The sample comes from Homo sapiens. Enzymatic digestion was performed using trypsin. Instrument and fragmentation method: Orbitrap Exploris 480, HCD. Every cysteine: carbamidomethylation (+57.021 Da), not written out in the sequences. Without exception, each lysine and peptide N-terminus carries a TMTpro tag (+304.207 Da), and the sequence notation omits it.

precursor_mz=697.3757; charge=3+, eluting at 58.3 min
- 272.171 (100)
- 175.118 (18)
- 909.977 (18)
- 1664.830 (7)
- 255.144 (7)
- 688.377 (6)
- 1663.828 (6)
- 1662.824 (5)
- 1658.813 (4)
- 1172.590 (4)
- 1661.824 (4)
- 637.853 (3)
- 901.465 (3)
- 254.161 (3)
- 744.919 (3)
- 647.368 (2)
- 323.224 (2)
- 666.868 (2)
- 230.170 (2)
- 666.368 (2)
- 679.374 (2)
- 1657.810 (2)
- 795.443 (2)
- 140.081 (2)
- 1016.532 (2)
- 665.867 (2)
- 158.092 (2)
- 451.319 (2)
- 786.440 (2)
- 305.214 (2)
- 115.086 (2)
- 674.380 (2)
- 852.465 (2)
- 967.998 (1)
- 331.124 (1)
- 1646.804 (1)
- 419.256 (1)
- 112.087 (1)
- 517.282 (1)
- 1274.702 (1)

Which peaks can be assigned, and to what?
* 175.118 = y1
* 272.171 = y2
* 419.256 = b1
* 647.368 = b3
* 517.282 = b6(2+)
* 1274.702 = b8
* 637.853 = b8(2+)
* 688.377 = b9(2+)
* 744.919 = b10(2+)
* 795.443 = b11(2+)
* 852.465 = b12(2+)
* 909.977 = b13(2+)
* 158.092 = y1-NH3
* 254.161 = y2-H2O
* 255.144 = y2-NH3
* 786.440 = b4-NH3
* 1016.532 = b6-NH3
* 679.374 = b9-H2O(2+)
* 901.465 = b13-NH3(2+)
* 331.124 = internal TND
* 112.087 = R-NH3 immonium
* 305.214 = intact tag

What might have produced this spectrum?
NIDRTELQTITNDPR
Probability: 0.99

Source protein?
Collagen alpha-3(VI) chain (COL6A3, P12111), residues 1577 to 1591.

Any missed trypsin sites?
Count: 1. Location: after R4.

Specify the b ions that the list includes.
b1, b3, b6, b8, b9, b10, b11, b12 and b13.

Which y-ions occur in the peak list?
y1 and y2.